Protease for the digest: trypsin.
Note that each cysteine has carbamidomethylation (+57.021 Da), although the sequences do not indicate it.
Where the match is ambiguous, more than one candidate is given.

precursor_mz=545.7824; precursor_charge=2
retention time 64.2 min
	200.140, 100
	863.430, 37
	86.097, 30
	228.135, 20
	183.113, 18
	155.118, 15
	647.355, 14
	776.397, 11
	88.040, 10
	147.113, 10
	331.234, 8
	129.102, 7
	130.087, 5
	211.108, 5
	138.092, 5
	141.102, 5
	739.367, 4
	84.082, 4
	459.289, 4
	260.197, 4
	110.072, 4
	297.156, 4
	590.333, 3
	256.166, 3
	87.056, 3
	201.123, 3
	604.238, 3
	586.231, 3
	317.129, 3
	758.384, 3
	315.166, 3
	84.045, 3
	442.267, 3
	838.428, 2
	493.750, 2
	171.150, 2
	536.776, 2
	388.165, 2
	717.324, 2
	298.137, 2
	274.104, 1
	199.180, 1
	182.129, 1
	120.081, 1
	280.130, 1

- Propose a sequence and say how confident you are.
  NLSEGMQALK
Assignment confidence: 0.99

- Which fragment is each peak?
  200.140 -> a2+, 863.430 -> y8+, 86.097 -> L/I immonium, 228.135 -> b2+, 183.113 -> internal LS-H2O, 647.355 -> y6+, 776.397 -> y7+, 147.113 -> y1+, 331.234 -> y3+, 129.102 -> y1-H2O+, 130.087 -> y1-NH3+, 211.108 -> b2-NH3+, 84.082 -> K-NH3 immonium, 459.289 -> y4+, 260.197 -> y2+, 297.156 -> b3-H2O+, 590.333 -> y5+, 87.056 -> a1+, 201.123 -> internal LS, 317.129 -> internal GMQ, 758.384 -> y7-H2O+, 315.166 -> b3+, 84.045 -> E-H2O immonium, 442.267 -> y4-NH3+, 536.776 -> p-H2O++, 388.165 -> internal GMQA, 298.137 -> b3-NH3+, 274.104 -> internal SEG

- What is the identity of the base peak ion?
  The identity of the m/z 200.140 peak is a2+: the first 2 residues (NL), charge 1+, minus CO.

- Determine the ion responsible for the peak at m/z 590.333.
  Identity of m/z 590.333: y5+ - the last 5 residues (MQALK), charge 1+.